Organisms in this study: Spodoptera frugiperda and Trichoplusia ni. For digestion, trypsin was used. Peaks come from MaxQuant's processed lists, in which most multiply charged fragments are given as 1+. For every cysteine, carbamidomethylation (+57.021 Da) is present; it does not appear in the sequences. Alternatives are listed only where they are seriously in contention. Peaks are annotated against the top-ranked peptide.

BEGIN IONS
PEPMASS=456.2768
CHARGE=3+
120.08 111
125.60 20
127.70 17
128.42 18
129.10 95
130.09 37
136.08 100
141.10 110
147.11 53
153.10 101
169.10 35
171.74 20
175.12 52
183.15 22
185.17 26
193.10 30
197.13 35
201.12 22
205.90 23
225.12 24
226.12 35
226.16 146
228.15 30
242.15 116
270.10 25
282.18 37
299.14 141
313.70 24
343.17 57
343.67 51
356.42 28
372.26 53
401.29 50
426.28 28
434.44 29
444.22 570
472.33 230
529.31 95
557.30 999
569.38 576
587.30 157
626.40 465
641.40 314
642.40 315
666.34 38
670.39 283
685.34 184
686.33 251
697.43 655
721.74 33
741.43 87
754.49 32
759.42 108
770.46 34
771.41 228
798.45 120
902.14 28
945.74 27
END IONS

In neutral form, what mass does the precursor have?
In daltons, 1365.809, from (m/z − 1.00728) × 3.

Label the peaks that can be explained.
ion	m/z
y1 +R	175.12
y3 +LI	401.29
y4 +A	472.33
y5 +P	569.38
y6 +G	626.40
y6++	313.70
y7 +A	697.43
b4	444.22
b5 +I	557.30
b6 +I	670.39
b7 +A	741.43
b8 +G	798.45
a5	529.31
a6	642.40
a8	770.46
int PA-CO	141.10
int PA	169.10
int AGP	226.12
int IAG	242.15
int PAL	282.18

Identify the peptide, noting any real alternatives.
RSAEIIAGPALIR (very strong)

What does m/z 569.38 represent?
Ion: y5. m/z: 569.38. Corresponds to the last 5 residues (PALIR), charge 1+.

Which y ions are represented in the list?
y1, y3, y4, y5, y6 and y7.

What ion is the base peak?
The signal at m/z 557.30 corresponds to b5, namely the first 5 residues (RSAEI), charge 1+.